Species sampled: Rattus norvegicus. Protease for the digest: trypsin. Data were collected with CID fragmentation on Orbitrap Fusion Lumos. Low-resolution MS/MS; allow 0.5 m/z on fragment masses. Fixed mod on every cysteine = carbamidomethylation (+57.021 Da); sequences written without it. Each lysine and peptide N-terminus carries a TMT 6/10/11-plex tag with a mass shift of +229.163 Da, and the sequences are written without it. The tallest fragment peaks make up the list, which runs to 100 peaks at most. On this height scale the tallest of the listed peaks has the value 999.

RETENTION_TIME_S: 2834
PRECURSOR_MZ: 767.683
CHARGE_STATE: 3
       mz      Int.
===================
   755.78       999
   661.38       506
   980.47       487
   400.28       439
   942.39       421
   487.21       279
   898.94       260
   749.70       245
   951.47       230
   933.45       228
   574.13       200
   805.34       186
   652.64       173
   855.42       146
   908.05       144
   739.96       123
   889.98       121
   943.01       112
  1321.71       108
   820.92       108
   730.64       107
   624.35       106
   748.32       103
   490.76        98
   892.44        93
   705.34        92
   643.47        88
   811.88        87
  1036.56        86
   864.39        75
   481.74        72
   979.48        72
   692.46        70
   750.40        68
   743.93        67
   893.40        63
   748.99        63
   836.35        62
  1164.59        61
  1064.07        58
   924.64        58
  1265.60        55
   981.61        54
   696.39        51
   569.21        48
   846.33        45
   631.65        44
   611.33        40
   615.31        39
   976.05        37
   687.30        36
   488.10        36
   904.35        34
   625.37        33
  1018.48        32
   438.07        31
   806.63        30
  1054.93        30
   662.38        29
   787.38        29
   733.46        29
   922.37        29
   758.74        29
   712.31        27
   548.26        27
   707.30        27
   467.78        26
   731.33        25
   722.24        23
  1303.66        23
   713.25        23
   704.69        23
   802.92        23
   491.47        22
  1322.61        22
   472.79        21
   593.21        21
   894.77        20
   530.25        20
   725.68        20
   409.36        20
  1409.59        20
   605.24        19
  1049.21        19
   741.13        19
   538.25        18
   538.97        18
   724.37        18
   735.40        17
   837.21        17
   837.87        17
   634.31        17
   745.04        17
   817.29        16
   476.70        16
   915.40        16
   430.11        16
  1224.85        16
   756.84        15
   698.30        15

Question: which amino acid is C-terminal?
Arginine, written R.

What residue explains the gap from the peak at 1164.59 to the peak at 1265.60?
The gap is 101.01, which matches threonine (T), residue mass 101.05.

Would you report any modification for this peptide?
None.

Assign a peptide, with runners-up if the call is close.
SSGSGSGSGSPSTGSSGSSSSPGAR [0.99]

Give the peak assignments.
400.28 = y4+; 487.21 = y5+; 661.38 = y7+; 748.32 = y8+; 892.44 = y10+; 979.48 = y11+; 1036.56 = y12+; 1321.71 = y15+; 733.46 = y17++; 548.26 = b4+; 692.46 = b6+; 836.35 = b8+; 980.47 = b10+; 1164.59 = b12+; 1265.60 = b13+; 748.99 = b16++; 820.92 = b18++; 908.05 = b20++; 951.47 = b21++; 1064.07 = b24++; 643.47 = y7-H2O+; 787.38 = y9-H2O+; 624.35 = b13-H2O++; 739.96 = b16-H2O++; 811.88 = b18-H2O++; 855.42 = b19-H2O++; 898.94 = b20-H2O++; 942.39 = b21-H2O++; 574.13 = y6+ or b12-H2O++; 805.34 = y9+ or y19++; 488.10 = y5+ isotope; 662.38 = y7+ isotope; 837.21 = b8+ isotope; 981.61 = b10+ isotope

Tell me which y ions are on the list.
y4, y5, y7, y8, y10, y11, y12, y15 and y17.